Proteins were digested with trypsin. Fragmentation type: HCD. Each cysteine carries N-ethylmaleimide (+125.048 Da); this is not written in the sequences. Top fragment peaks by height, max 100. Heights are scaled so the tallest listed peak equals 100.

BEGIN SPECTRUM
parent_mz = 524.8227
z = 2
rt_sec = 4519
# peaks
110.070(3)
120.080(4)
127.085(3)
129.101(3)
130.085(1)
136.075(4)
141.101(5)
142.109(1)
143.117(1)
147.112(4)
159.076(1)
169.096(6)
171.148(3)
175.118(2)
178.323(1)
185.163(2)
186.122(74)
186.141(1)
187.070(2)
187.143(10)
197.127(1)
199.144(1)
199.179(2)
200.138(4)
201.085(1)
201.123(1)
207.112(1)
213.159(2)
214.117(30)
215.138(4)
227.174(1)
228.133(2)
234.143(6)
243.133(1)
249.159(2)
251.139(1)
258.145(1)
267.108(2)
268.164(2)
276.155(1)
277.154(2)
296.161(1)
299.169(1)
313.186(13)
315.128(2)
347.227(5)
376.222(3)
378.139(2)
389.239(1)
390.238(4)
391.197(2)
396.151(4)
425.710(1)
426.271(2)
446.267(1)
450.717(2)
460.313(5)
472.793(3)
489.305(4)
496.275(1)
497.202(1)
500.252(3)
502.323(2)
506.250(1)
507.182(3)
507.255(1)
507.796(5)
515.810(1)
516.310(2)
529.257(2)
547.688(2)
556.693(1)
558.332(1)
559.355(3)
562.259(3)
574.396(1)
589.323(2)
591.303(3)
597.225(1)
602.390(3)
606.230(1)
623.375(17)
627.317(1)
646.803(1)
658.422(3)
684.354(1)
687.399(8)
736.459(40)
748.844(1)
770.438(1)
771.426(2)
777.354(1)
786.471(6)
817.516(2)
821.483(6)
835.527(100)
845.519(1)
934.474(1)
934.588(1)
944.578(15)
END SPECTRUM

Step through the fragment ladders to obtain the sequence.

The precursor appears at m/z 524.8227 with charge 2+; its neutral mass is 1047.631 Da.

y series | from C-terminus | start H2O + H+ (19.018):
y1 147.112: +128.094 = K
y2 234.143: +87.031 = S
y3 347.227: +113.084 = L/I
y4 460.313: +113.086 = L/I
y5 623.375: +163.062 = Y
y6 736.459: +113.084 = L/I
y7 835.527: +99.068 = V
y8 934.588: +99.061 = V
What remains between the final y ion and the whole peptide (MH+)? 114.05 = N

b ladder (N-terminus first), start = proton (1.007):
b2 214.117: +213.110 = a gap that fits G + R, or N + V (order open)
b3 313.186: +99.069 = V
b4 426.271: +113.085 = L/I

The peptide that matches is NVVLYLLSK, with a calculated mass of 1047.633 Da. Note that the steps do not separate L from I.

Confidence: secure, 99%
Peak assignments: y7 = 835.527, a2 = 186.122, y6 = 736.459, b2 = 214.117, y5 = 623.375, b3 = 313.186, y2 = 234.143, y3 = 347.227, y4 = 460.313, LYL internal = 390.238, VLYL internal = 489.305, y1 = 147.112, Y immonium = 136.075, VLY internal = 376.222, y1-H2O = 129.101, VV-CO internal = 171.148, LY-CO internal = 249.159, LY internal = 277.154, VL-CO internal = 185.163, VL internal = 213.159, LL-CO internal = 199.179, p-NH3++ = 516.310, y7-H2O = 817.516, b4 = 426.271, y1-NH3 = 130.085, VV internal = 199.144, LS internal = 201.123, b3-NH3 = 296.161, y8 = 934.588, LL internal = 227.174, p-H2O++ = 515.810